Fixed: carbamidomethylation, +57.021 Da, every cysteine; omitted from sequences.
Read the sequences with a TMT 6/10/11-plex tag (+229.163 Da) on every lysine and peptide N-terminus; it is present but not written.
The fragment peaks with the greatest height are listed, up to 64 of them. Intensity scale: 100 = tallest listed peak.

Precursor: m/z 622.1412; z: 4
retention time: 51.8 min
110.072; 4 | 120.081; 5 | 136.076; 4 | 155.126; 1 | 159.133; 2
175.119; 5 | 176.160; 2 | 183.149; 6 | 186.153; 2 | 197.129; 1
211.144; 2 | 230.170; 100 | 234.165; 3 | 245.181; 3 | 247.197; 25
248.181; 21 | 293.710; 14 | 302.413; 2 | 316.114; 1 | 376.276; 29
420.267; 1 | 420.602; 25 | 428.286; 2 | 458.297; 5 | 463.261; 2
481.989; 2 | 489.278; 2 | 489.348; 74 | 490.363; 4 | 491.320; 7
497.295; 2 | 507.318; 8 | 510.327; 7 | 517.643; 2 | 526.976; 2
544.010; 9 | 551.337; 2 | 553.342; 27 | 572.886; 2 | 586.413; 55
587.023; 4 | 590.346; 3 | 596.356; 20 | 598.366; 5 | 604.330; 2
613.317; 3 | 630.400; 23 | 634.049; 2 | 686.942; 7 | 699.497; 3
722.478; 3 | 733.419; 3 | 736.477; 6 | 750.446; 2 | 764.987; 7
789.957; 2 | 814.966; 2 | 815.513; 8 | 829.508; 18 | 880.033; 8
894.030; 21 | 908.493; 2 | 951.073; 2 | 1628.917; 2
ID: KAKEDLVGEELPLK
Certainty: 99%
Other contenders: nothing close
Modified residues: only the fixed ones
Formula: C102[13C]16H201N21[15N]4O31
Theoretical neutral mass: 2484.5339 Da
Explained intensity: 62%
Cleavages seen: 10 of 13
Protein match: Small ribosomal subunit protein bS1 (rpsA, P46228)
Location: 154-167
Taxon: Synechococcus sp.
Measured neutral mass: 2484.536 Da
Labelled peaks:
110.072; 4 = unknown | 120.081; 5 = unknown | 136.076; 4 = unknown | 155.126; 1 = unknown | 159.133; 2 = unknown
175.119; 5 = unknown | 176.160; 2 = unknown | 183.149; 6 = LP-CO internal | 186.153; 2 = unknown | 197.129; 1 = unknown
211.144; 2 = LP internal | 230.170; 100 = cleaved tag | 234.165; 3 = unknown | 245.181; 3 = y2++ | 247.197; 25 = unknown
248.181; 21 = unknown | 293.710; 14 = y3++ | 302.413; 2 = unknown | 316.114; 1 = GEE internal | 376.276; 29 = y1
420.267; 1 = unknown | 420.602; 25 = b5+++ | 428.286; 2 = unknown | 458.297; 5 = b6+++ | 463.261; 2 = unknown
481.989; 2 = unknown | 489.278; 2 = unknown | 489.348; 74 = unknown | 490.363; 4 = unknown | 491.320; 7 = b7+++
497.295; 2 = unknown | 507.318; 8 = unknown | 510.327; 7 = b8+++ | 517.643; 2 = unknown | 526.976; 2 = unknown
544.010; 9 = unknown | 551.337; 2 = unknown | 553.342; 27 = b9+++ | 572.886; 2 = b4++ | 586.413; 55 = y3
587.023; 4 = unknown | 590.346; 3 = unknown | 596.356; 20 = b10+++ | 598.366; 5 = unknown | 604.330; 2 = unknown
613.317; 3 = unknown | 630.400; 23 = b5++ | 634.049; 2 = b11+++ | 686.942; 7 = b6++ | 699.497; 3 = y4
722.478; 3 = unknown | 733.419; 3 = unknown | 736.477; 6 = b7++ | 750.446; 2 = unknown | 764.987; 7 = b8++
789.957; 2 = unknown | 814.966; 2 = unknown | 815.513; 8 = unknown | 829.508; 18 = b9++ | 880.033; 8 = unknown
894.030; 21 = b10++ | 908.493; 2 = unknown | 951.073; 2 = unknown | 1628.917; 2 = unknown

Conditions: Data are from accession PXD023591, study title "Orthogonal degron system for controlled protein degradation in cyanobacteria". The specimen is from Synechococcus elongatus PCC 7942 = FACHB-805. The sample: strain: PCC 7942; method: TMT labelling, nanoLC-MS/MS Q Exactive HF-X, HCD DDA; mixed conditions: uninduced, 2 h induced, 4 h induced degron system (3 replicates each). The digest was prepared with trypsin.